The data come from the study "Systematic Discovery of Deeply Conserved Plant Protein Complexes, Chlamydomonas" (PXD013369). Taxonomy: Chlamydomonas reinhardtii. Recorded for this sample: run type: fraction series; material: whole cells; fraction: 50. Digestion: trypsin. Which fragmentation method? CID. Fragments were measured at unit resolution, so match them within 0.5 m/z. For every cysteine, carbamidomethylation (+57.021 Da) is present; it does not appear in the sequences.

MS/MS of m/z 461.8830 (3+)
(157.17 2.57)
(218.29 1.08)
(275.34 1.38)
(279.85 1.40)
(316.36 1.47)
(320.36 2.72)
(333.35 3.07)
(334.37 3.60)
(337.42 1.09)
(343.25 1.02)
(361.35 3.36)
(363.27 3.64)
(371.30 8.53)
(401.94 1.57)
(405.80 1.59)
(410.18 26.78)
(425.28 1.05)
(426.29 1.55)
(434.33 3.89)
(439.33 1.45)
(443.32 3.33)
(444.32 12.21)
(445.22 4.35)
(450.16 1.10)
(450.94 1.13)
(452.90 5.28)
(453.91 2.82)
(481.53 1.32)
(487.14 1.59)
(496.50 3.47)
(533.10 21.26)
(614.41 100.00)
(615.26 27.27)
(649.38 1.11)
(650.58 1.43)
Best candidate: GVYFDEDFHVR
Estimated probability: 99%
Next best: none in contention
Formula: C64H86N16O19
Precursor error: +1.2 ppm
Intensity explained: 58%
Bond coverage: 2 of 10
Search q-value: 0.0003
Labelled peaks: y8++ = 533.10 | y9++ = 614.41 | y9+++ = 410.18 | b3 = 320.36